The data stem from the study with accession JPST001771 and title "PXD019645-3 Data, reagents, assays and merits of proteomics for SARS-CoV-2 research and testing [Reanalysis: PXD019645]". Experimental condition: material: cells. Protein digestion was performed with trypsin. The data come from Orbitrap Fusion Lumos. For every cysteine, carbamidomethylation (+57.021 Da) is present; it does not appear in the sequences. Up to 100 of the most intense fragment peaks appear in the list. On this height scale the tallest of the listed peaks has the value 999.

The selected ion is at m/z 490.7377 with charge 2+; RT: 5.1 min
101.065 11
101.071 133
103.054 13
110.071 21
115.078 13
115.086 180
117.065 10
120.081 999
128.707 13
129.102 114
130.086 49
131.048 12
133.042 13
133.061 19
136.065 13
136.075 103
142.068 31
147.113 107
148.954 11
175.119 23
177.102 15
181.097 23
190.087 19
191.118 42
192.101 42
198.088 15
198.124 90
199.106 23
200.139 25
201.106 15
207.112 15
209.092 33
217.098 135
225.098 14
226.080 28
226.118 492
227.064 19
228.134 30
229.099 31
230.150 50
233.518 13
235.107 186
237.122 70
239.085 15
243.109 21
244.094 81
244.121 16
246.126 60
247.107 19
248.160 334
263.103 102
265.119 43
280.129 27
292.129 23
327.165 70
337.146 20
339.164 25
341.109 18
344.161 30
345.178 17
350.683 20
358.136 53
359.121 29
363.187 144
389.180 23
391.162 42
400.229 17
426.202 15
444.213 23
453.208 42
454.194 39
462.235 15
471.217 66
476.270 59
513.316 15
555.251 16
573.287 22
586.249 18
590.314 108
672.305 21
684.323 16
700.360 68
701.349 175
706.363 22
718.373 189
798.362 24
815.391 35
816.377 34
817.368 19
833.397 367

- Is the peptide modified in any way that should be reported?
  No modification to report.

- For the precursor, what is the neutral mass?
  Taking the proton mass 1.00728 off the m/z and then multiplying by 2 gives 979.461 Da.

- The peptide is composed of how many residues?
  The peptide has 8 residues.

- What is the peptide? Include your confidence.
  FDQNLDTK
Confidence in the match: almost certain

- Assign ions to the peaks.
  Imm-F (120.081), y7 (833.397), y2 (248.160), y6 (718.373), a2 (235.107), y6-NH3 (701.349), y3 (363.187), Imm-Q (101.071), y1-H2O (129.102), y5 (590.314), y1 (147.113), b2 (263.103), int. DQ (244.094), y6-H2O (700.360), int. DQNL (471.217), y4 (476.270), int. DQN (358.136), y2-H2O (230.150), y1-NH3 (130.086), b3 (391.162), y7-H2O (815.391), y7-NH3 (816.377), int. NL (228.134), int. NL-CO (200.139), y5-NH3 (573.287), int. QN (243.109), y6-H2O++ (350.683), y3-H2O (345.178)

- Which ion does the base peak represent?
  m/z 120.081 = Imm-F; the immonium ion of phenylalanine.